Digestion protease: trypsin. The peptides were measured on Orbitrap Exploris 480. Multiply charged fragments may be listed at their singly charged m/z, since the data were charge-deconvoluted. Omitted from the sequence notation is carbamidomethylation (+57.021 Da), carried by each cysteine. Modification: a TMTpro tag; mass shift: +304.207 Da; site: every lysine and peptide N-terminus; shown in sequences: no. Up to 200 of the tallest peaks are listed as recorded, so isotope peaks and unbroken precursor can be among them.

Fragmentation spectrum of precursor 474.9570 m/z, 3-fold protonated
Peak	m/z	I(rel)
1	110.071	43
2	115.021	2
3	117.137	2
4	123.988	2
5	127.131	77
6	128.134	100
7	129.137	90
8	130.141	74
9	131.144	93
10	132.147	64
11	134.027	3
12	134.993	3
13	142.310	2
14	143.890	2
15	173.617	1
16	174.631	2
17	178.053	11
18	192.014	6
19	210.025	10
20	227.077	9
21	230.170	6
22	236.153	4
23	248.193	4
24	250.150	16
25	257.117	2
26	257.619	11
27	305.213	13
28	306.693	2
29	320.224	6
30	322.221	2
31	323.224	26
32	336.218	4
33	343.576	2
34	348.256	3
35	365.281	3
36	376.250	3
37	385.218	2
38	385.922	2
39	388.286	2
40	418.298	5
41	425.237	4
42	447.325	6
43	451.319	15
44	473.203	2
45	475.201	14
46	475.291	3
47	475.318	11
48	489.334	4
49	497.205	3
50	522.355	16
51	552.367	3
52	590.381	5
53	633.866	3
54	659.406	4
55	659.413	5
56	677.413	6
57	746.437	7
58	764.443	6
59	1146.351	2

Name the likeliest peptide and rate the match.
LATSSHAK, 99%

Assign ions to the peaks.
128.134  tag reporter
131.144  tag reporter
129.137  tag reporter
127.131  tag reporter
130.141  tag reporter
132.147  tag reporter
110.071  H immonium
522.355  y2
451.319  y1
305.213  intact tag
764.443  b5
677.413  b4
659.413  y3
590.381  b3
418.298  b1
489.334  b2
659.406  b4-H2O

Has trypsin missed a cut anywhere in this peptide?
No, none.

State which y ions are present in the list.
y1, y2 and y3.